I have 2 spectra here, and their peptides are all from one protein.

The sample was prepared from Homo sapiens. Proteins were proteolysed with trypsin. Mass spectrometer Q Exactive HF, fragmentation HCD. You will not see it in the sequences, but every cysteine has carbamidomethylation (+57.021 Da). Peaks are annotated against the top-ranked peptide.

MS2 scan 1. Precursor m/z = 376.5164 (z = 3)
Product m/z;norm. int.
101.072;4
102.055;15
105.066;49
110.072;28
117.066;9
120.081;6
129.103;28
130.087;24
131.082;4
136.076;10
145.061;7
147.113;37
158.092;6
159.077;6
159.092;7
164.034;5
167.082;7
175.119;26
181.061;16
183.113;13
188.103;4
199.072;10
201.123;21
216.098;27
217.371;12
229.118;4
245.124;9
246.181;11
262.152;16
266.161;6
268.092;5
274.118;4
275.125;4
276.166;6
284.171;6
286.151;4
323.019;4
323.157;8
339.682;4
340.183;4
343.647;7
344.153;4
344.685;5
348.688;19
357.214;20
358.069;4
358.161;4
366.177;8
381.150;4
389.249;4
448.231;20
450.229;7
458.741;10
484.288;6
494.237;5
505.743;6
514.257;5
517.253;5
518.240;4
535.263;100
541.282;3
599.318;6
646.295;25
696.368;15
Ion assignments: immonium E 102.06, immonium H 110.07, a2+ 117.07, y1-H2O+ 129.10, y1-NH3+ 130.09, b2+ 145.06, y1+ 147.11, y2-H2O+ 266.16, y2+ 284.17, y6-H2O++ 339.68, y6++ 348.69, y4+ 484.29, y5+ 599.32, y6+ 696.37
Peptide: GSEGTPDSLHK (confidence 0.99)

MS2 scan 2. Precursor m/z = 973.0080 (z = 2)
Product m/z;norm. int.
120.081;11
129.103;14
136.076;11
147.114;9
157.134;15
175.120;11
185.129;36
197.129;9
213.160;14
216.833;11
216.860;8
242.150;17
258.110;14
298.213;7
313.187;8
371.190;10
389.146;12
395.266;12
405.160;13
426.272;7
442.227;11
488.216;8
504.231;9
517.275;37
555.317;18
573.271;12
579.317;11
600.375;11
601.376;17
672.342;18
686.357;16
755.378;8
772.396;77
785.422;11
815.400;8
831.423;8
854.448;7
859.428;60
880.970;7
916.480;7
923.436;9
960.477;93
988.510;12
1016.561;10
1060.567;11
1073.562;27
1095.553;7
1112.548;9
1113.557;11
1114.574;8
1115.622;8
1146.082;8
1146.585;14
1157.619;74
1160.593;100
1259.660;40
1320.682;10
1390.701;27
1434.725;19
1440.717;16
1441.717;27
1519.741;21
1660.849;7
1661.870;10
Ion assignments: a2+ 157.13, y1+ 175.12, b2+ 185.13, internal IQ 242.15, internal QE 258.11, b3+ 298.21, internal AIQ 313.19, internal IQE 371.19, b4+ 426.27, internal QEMV 488.22, y5+ 517.28, b5+ 555.32, b6+ 686.36, y8+ 772.40, b7+ 785.42, y16-H2O++ 815.40, b8-H2O+ 854.45, y9+ 859.43, y10+ 960.48, y11+ 1073.56, y12+ 1160.59, y13+ 1259.66, y14+ 1390.70, y15+ 1519.74
Peptide: LAIQEMVSLTSPSAPASSR (confidence 0.99)

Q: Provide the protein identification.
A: Liprin-alpha-3 (PPFIA3, O75145).

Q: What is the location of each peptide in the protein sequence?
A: GSEGTPDSLHK (746-756), LAIQEMVSLTSPSAPASSR (896-914).

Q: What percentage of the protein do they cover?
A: A total of 30 of 1194 residues (3%).